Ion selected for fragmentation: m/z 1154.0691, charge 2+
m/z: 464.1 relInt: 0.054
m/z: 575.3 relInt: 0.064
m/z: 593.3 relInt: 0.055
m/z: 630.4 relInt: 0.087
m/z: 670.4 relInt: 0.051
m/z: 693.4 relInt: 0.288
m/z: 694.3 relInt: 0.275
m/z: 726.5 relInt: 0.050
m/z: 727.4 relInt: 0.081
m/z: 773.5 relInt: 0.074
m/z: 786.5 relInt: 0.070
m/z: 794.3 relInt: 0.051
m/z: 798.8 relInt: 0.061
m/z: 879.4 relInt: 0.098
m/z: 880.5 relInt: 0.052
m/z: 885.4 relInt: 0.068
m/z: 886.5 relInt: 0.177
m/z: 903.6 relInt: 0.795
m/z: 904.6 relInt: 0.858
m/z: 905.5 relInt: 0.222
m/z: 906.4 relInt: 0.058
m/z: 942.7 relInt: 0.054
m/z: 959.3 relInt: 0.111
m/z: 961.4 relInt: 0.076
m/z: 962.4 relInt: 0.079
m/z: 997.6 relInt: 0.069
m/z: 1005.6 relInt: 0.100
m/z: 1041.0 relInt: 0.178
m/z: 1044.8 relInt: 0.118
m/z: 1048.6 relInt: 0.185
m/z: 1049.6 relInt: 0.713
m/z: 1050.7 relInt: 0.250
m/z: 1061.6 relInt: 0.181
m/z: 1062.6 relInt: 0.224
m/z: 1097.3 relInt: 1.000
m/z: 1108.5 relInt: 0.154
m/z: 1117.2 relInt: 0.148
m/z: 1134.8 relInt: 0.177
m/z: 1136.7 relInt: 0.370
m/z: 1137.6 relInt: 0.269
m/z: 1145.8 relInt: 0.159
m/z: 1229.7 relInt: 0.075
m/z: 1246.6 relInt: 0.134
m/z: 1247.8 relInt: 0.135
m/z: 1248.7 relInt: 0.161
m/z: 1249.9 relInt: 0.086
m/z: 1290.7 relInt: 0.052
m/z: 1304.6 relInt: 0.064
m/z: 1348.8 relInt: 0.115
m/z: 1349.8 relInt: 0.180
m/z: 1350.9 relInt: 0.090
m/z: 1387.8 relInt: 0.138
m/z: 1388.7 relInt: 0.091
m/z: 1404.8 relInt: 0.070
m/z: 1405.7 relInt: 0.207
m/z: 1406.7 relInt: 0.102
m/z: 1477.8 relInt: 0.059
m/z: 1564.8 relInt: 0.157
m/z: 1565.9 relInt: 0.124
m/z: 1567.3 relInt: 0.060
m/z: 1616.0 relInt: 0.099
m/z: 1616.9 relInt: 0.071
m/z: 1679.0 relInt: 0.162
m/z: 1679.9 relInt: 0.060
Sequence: NGTLDKNSQ(deam)TVSGTPITQTESK (more likely than not, 80%); else NGTLDKN(deam)SQTVSGTPITQTESK (less likely, 10%)
From protein: Transcription regulatory protein SNF2 (SNF2, P22082) | Location: 370-391 | Protein's organism: Saccharomyces cerevisiae
Fragment annotation, taking the likeliest candidate: {"y5-NH3": 575.3, "y6": 693.4, "b7-NH3": 726.5, "y8-NH3": 886.5, "y8": 903.6, "y10": 1061.6, "y21^2+": 1097.3, "b12": 1246.6, "y12": 1247.8, "y13": 1348.8, "b14-NH3": 1387.8, "b14-NH3 M+1": 1388.7, "b14": 1404.8, "y14": 1477.8, "y15": 1564.8, "y15 M+1": 1565.9, "y16": 1679.0, "y16 M+1": 1679.9}

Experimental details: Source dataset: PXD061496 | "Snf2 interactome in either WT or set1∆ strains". organism=Saccharomyces cerevisiae. The study asks whether the histone H3K4 methyltransferase complex SET1C/COMPASS interacts with and methylates the SWI/SNF remodeler subunit Snf2 in vivo. GFP-tagged Snf2 was affinity-purified with GFP nanobodies from wild-type and set1 deletion yeast strains (three biological replicates each, plus untagged controls), and co-purifying proteins and modifications were identified by LC-MS/MS. Sample conditions: material: Snf2-GFP affinity purification; extract: GFP nanobody pull-down, in-gel trypsin digest. Proteolysis was carried out with trypsin. Spectra from Orbitrap Fusion. Low-resolution MS/MS; allow 0.5 m/z on fragment masses.